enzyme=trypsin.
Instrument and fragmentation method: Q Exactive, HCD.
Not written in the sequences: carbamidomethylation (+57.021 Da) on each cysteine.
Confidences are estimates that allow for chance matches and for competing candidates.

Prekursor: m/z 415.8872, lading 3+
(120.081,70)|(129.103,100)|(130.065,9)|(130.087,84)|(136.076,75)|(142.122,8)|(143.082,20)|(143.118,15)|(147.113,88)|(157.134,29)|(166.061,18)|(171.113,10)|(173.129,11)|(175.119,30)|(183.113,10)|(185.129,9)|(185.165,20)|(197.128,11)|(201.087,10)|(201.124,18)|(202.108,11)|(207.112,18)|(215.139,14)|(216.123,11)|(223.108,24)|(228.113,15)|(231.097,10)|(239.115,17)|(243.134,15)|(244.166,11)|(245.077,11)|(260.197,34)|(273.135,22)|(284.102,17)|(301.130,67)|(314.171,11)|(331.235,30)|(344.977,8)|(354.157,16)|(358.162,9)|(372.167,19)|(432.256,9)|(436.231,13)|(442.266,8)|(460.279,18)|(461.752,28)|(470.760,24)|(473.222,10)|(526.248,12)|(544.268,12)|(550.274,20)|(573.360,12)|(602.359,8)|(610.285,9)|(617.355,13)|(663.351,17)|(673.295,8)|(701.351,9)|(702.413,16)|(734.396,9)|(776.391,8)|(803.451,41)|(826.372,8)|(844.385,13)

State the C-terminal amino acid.
Lysine (K).

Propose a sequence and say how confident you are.
AAYHTEIEALK
Probability correct: 99%

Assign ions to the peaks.
147.113  y1
260.197  y2
331.235  y3
460.279  y4
573.360  y5
803.451  y7
470.760  y8 2+
143.082  b2
673.295  b6
550.274  b10 2+
129.103  y1-H2O
130.087  y1-NH3
442.266  y4-H2O
461.752  y8-H2O 2+
314.171  int IEA
372.167  int AYH
473.222  int TEIE
136.076  imm(Y)